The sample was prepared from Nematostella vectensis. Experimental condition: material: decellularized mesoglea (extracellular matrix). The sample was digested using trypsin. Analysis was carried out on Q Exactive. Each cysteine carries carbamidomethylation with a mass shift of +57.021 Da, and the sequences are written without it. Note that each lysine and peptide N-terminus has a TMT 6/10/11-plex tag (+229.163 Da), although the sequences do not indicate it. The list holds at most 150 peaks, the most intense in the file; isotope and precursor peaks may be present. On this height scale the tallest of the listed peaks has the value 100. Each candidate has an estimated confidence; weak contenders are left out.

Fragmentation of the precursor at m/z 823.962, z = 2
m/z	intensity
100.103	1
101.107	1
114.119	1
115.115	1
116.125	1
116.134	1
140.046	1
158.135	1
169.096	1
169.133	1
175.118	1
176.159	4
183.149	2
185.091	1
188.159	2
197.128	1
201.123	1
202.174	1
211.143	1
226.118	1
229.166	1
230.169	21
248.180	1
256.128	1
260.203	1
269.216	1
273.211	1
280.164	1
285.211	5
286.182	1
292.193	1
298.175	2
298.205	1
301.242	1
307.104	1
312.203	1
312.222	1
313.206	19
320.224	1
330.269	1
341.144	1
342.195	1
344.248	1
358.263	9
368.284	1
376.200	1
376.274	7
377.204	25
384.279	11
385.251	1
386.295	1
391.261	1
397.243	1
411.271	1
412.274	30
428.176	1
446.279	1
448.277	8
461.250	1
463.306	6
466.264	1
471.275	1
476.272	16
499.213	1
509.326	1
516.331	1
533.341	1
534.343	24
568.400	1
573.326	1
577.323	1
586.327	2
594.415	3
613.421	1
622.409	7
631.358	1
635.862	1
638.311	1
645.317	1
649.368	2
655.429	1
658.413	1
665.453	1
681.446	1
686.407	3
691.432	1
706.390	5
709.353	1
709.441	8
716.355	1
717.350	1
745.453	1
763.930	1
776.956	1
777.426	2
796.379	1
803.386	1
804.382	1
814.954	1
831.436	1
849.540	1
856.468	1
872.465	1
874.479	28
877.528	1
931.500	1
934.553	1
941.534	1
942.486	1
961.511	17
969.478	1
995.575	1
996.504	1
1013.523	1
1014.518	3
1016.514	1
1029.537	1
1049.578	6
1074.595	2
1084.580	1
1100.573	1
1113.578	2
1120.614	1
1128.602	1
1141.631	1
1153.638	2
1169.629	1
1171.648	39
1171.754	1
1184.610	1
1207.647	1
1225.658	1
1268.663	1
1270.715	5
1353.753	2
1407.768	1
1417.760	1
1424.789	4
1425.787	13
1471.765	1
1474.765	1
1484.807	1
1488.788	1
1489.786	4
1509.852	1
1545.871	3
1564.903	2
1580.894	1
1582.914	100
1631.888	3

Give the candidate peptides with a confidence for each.
* M[Oxidation]VPISPAGDASK - firm

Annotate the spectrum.
y1 +K 376.274, y2 +S 463.306, y3 +A 534.343, y4 +D 649.368, y5 +G 706.390, y6 +A 777.426, y7 +P 874.479, y8 +S 961.511, y9 +I 1074.595, y10 +P 1171.648, y10^2+ 586.327, y11 +V 1270.715, y11^2+ 635.862, b1 +M[Oxidation] 377.204, b2 +V 476.272, b3 +P 573.326, b4 +I 686.407, b7 +SPA 941.534, b9 +GD 1113.578, b10 +A 1184.610, y1-H2O 358.263, y2-NH3 446.279, y3-H2O 516.331, y4-H2O 631.358, y7-H2O 856.468, y10-H2O 1153.638, y10-H2O^2+ 577.323, b2-CH4SO 412.274, b3-CH4SO 509.326, b4-CH4SO 622.409, b5-CH4SO 709.441, b7-CH4SO 877.528, b8-CH4SO 934.553, b9-CH4SO 1049.578, b10-CH4SO 1120.614, b11-CH4SO 1207.647, a2 448.277, a4 658.413, precursor-H2O^2+ 814.954, internal PA 169.096, internal VP-CO 169.133, internal PI-CO 183.149, internal SP 185.091, internal VP 197.128, internal IS 201.123, internal PI 211.143, internal PAG 226.118, internal SPA 256.128, internal PIS-H2O 280.164, internal PIS 298.175, internal PAGD 341.144, internal VPIS 397.243, internal PISPA 466.264, internal PAGDAS 499.213, cleaved tag 230.169

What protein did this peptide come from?
Calponin-homology (CH) domain-containing protein (NEMVEDRAFT_v1g239614, A7RNL3), residues 1089 to 1100.